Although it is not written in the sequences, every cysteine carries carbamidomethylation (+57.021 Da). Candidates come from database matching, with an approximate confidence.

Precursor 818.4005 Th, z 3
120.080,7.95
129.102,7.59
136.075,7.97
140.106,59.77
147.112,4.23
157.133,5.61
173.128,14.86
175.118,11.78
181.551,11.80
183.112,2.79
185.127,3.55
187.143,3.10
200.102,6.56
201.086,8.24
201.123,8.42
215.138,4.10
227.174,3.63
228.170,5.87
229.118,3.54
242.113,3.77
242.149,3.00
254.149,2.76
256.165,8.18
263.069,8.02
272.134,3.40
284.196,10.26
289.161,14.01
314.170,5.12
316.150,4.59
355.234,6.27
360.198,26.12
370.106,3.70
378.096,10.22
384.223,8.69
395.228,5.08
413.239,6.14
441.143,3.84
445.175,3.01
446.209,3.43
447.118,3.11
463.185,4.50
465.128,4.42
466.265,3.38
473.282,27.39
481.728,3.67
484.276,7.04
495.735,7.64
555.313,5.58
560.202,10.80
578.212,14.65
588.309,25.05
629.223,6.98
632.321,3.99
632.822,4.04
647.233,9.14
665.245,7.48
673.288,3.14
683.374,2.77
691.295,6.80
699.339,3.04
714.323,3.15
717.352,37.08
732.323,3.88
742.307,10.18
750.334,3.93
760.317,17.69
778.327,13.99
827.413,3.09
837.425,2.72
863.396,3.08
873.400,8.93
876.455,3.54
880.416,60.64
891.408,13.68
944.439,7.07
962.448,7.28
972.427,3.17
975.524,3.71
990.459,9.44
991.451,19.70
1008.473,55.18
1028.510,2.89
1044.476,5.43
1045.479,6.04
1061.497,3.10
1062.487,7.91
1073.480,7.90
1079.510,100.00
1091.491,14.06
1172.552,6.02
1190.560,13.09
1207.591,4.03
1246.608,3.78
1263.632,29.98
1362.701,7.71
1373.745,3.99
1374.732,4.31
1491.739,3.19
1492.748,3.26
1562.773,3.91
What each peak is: 175.118 -> y1+; 289.161 -> y2+; 360.198 -> y3+; 473.282 -> y4+; 588.309 -> y5+; 717.352 -> y6+; 880.416 -> y7+; 1008.473 -> y8+; 1079.510 -> y9+; 1263.632 -> y10+; 632.321 -> y10++; 1362.701 -> y11+; 1491.739 -> y12+; 1562.773 -> y13+; 201.123 -> b2+; 316.150 -> b3+; 463.185 -> b4+; 578.212 -> b5+; 665.245 -> b6+; 778.327 -> b7+; 891.408 -> b8+; 962.448 -> b9+; 1091.491 -> b10+; 1190.560 -> b11+; 272.134 -> y2-NH3+; 699.339 -> y6-H2O+; 863.396 -> y7-NH3+; 990.459 -> y8-H2O+; 991.451 -> y8-NH3+; 495.735 -> y8-H2O++; 1061.497 -> y9-H2O+; 1062.487 -> y9-NH3+; 1246.608 -> y10-NH3+; 183.112 -> b2-H2O+; 445.175 -> b4-H2O+; 560.202 -> b5-H2O+; 647.233 -> b6-H2O+; 760.317 -> b7-H2O+; 827.413 -> b8-CH4SO+; 873.400 -> b8-H2O+; 944.439 -> b9-H2O+; 1073.480 -> b10-H2O+; 1172.552 -> b11-H2O+; 173.128 -> a2+; 750.334 -> a7+; 157.133 -> internal IA-CO; 185.127 -> internal IA; 200.102 -> internal AQ; 201.086 -> internal AE; 227.174 -> internal II; 228.170 -> internal K[Propionyl]A-CO; 229.118 -> internal LD; 256.165 -> internal K[Propionyl]A; 263.069 -> internal DM[Oxidation]; 284.196 -> internal VK[Propionyl]; 314.170 -> internal IAE; 355.234 -> internal VK[Propionyl]A; 378.096 -> internal DM[Oxidation]D; 384.223 -> internal K[Propionyl]AQ; 395.228 -> internal EVK[Propionyl]-H2O; 413.239 -> internal EVK[Propionyl]; 465.128 -> internal DM[Oxidation]DS; 484.276 -> internal AEVK[Propionyl]; 136.075 -> imm. Y; 632.822 -> y10++ 13C; 1492.748 -> y12+ 13C
Putative peptide: SLDM[Oxidation]DSIIAEVK[Propionyl]AQYEDIANR, probability 90%
Chemical formula: C104H169N27O39S; Calculated monoisotopic mass: 2452.1792 Da; Share of listed intensity explained: 79%; Bond coverage: 19 of 20; Neutral mass: 2452.180 Da

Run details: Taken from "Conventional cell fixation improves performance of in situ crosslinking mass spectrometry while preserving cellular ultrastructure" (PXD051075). Organisms in this study: Escherichia coli and Homo sapiens. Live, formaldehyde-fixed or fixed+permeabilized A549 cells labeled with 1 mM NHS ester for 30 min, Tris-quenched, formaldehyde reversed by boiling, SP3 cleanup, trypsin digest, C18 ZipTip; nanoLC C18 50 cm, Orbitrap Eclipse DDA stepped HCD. Conditions of this sample: strain: A549; material: cells; treatment: 4% formaldehyde fixation; dose: 1 mM labeling reagent; time: 30 min labeling; medium: Ham's F-12K with 10% FBS. The proteins were cleaved with trypsin. These are HCD spectra acquired on Orbitrap Eclipse.